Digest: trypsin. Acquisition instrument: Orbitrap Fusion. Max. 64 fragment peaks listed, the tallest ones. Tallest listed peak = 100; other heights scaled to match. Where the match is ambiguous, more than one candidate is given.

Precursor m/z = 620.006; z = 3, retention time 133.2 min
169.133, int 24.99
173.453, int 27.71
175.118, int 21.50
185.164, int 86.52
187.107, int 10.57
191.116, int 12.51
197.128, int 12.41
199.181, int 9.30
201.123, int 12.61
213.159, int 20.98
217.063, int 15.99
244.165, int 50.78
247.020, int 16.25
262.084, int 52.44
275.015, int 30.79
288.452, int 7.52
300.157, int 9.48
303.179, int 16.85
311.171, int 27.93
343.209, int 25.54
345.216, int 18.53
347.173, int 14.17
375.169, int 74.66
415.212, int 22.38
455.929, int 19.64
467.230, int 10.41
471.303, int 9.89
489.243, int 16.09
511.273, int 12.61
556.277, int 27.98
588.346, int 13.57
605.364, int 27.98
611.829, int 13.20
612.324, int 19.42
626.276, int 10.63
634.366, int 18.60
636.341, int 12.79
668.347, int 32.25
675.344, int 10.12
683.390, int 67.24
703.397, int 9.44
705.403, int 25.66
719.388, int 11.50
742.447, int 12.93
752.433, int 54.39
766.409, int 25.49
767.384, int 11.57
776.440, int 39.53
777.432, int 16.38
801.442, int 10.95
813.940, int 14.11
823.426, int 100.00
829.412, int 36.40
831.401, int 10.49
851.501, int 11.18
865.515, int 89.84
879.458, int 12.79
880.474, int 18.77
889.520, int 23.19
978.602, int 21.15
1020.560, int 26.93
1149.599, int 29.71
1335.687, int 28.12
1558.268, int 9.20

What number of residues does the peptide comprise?
The peptide is 17 residues long.

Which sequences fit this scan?
VLGGPVWEMLAAYKPAR (99%)

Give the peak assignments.
175.118 y1 | 185.164 a2 | 213.159 b2 | 311.171 internal GGPV | 343.209 y3 | 471.303 y4 | 634.366 y5 | 668.347 y11²⁺ | 705.403 y6 | 766.409 y13²⁺ | 776.440 y7 | 823.426 y15²⁺ | 889.520 y8 | 1020.560 y9 | 1149.599 y10 | 1335.687 y11